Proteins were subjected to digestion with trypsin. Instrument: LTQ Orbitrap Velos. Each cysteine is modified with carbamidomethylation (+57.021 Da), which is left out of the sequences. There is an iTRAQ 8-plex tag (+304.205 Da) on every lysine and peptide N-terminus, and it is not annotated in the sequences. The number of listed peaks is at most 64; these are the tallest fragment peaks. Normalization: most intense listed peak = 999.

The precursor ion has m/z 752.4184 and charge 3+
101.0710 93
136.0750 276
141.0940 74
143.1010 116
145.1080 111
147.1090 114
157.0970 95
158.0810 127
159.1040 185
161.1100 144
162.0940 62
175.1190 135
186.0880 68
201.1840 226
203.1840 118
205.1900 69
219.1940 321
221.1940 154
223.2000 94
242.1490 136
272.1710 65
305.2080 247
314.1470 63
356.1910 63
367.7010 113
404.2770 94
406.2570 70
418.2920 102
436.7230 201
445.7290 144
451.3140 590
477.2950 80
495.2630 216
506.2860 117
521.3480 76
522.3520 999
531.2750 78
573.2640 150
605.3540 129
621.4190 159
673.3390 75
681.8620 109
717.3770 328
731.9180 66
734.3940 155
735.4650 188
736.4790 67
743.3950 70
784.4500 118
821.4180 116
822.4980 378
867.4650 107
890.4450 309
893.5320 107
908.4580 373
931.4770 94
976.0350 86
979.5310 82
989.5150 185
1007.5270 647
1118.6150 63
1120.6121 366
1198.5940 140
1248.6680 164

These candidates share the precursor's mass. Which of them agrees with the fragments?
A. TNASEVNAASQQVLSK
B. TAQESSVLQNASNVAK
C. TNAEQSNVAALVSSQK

B
For the b and y ions, the match counts are 2 for A, 15 for B and 2 for C.

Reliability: 99%
Assignments: 522.3520 (y2) | 1007.5270 (b7) | 451.3140 (y1) | 822.4980 (y5) | 908.4580 (b6) | 1120.6121 (b8) | 717.3770 (b4-17) | 890.4450 (b6-18) | 735.4650 (y4) | 989.5150 (b7-18) | 1248.6680 (b9) | 621.4190 (y3) | 734.3940 (b4) | 242.1490 (LQ internal) | 605.3540 (b3) | 821.4180 (b5) | 893.5320 (y6) | 101.0710 (immonium Q) | 979.5310 (a7) | 477.2950 (b2) | 406.2570 (b1) | 186.0880 (NA internal) | 314.1470 (QNA internal) | 356.1910 (LQN internal) | 1118.6150 (y8-17)